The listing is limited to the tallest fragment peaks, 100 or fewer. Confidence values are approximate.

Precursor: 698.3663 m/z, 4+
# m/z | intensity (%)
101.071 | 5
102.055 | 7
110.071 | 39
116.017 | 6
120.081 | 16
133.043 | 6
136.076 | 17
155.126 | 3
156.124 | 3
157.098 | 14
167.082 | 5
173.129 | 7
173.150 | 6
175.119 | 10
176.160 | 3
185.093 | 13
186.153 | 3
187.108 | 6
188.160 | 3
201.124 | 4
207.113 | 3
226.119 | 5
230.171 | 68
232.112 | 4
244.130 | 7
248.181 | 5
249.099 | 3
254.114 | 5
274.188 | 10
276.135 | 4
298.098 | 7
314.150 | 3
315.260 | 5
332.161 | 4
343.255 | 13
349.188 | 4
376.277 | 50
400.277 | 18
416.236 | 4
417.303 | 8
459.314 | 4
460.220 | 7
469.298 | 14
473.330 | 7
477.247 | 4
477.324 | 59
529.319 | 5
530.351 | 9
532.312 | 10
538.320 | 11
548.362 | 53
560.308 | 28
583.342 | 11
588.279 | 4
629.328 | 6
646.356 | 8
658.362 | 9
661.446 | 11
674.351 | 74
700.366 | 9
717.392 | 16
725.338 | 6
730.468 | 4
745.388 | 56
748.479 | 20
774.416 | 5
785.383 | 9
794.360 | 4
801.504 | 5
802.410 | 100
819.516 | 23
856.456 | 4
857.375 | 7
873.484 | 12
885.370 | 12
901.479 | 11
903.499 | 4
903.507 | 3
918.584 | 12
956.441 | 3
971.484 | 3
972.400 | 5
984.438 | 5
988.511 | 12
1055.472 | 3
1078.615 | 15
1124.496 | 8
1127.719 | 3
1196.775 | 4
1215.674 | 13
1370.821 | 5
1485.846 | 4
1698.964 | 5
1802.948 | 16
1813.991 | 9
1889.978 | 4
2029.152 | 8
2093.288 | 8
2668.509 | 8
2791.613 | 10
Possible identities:
1. (+229.16)-LGC(+57.02)NAGVSPSFQQHC(+57.02)VASLATK(+229.16) 0.99
PTMs: a TMT 6/10/11-plex tag on the N-terminus, carbamidomethylation on C3, carbamidomethylation on C15 and a TMT 6/10/11-plex tag on K22 | Elemental formula: C114[13C]8H198N32[15N]2O36S2 | Precursor mass error: +0.1 ppm | Backbone bonds with an ion: 17 of 21 | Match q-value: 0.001 | Precursor neutral mass: 2789.436 Da
Marked peaks: 101.071: imm Q | 110.071: imm H | 120.081: imm F | 133.043: imm C(cam) | 157.098: int(GV) | 167.082: int(SP-H2O) | 173.129: int(SL-CO) | 185.093: int(SP) | 187.108: int(VS) | 201.124: int(SL) | 226.119: int(GVS-H2O) | 230.171: cleaved tag | 244.130: int(GVS) | 276.135: int(FQ) | 298.098: int(HC(+57.02)) | 314.150: int(PSF-H2O) | 315.260: a1 | 332.161: int(PSF) | 343.255: b1 | 376.277: y1 | 400.277: b2 | 459.314: y2-H2O | 460.220: int(PSFQ) | 477.324: y2 | 530.351: y3-H2O | 532.312: a3 | 548.362: y3 | 560.308: b3 | 588.279: int(PSFQQ) | 646.356: a4 | 661.446: y4 | 674.351: b4 | 717.392: a5 | 725.338: int(PSFQQH) | 730.468: y5-H2O | 745.388: b5 | 748.479: y5 | 774.416: a6 | 785.383: b6-NH3 | 801.504: y6-H2O | 802.410: b6 | 819.516: y6 | 873.484: a7 | 901.479: b7 | 918.584: y7 | 971.484: b8-NH3 | 988.511: b8 | 1078.615: y8 | 1215.674: y9 | 1802.948: y14 | 1889.978: y15

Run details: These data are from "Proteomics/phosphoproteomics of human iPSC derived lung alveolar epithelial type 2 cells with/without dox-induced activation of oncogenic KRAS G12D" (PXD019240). Origin (species): Homo sapiens. Sample details: strain: iPSC line with NKX2-1 GFP and SFTPC tdTomato reporters; material: iPSC-derived alveolar epithelial type 2 cells; genotype: doxycycline-inducible KRAS G12D in AAVS1; extract: whole proteome; tmt mix: doxycycline vs vehicle. Protease used: trypsin. Acquisition instrument: Q Exactive HF-X. Processing: isotope clusters collapsed and converted to charge 1; other peaks left as measured.